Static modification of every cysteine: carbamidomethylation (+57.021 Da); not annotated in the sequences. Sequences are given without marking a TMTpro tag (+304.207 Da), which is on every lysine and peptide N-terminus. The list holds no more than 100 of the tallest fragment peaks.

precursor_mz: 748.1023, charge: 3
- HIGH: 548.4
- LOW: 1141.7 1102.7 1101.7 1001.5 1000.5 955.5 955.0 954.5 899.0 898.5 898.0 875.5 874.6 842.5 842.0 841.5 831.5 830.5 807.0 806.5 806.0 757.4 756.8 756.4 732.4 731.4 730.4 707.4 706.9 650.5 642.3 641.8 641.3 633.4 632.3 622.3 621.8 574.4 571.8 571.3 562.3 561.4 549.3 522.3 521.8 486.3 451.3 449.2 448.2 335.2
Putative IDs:
* AVVGQDPAVTGLVVALLCR, probability 90%
Molecular formula: C93[13C]7H173N25[15N]2O28S; Calculated mass: 2241.2840 Da; Mass error: +0.5 ppm; Intensity explained: 19%; Cleavages seen: 7 of 18; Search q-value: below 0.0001; From protein: MoxR-like ATPase (KY5_3182, A0A291Q8S5); Protein's organism: Streptomyces formicae; Residues the ladder does not order: A1-V9, T10-L12, C18-R19
Annotation:
m/z 335.2: y2
m/z 448.2: y3
m/z 561.4: y4
m/z 731.4: y6
m/z 571.3: b9++
m/z 706.9: b12++
m/z 756.4: b13++
m/z 806.0: b14++
m/z 842.0: b15++
m/z 898.0: b16++
m/z 449.2: y3 13C
m/z 732.4: y6 13C

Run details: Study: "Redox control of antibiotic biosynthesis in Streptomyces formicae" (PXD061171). Taxonomy: Streptomyces formicae. Sample details: material: whole-cell biomass; medium: SFM agar; time: 5 days growth. Peptides were generated by digestion with trypsin. The measurements used Orbitrap Eclipse as the mass spectrometer and CID for fragmentation. Low-resolution MS/MS; allow 0.5 m/z on fragment masses.